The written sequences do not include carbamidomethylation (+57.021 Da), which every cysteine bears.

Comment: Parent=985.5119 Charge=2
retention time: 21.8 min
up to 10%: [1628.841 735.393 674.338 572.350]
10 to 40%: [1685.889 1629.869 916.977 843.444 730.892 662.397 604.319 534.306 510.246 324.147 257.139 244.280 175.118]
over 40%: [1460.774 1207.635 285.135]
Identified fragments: y1 = 175.118 | a2 = 257.139 | b2 = 285.135 | b3-18 = 324.147 | b5 = 510.246 | y4 = 534.306 | y10^2+ = 604.319 | y5 = 662.397 | int. PHSHSK = 674.338 | y13^2+ = 730.892 | y16^2+ = 843.444 | y17^2+ = 916.977 | y10 = 1207.635 | y13 = 1460.774 | y15 = 1628.841 | y16 = 1685.889
Best match: HFGPAPGVPHSHSKPYVR
Certainty: fairly high
PTMs: none
Elemental formula: C91H132N28O22
Intensity explained: 93%
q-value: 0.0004

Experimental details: Species of origin: Arabidopsis thaliana. Protease used: trypsin. For these measurements the instrument was Q Exactive and fragmentation was done by HCD.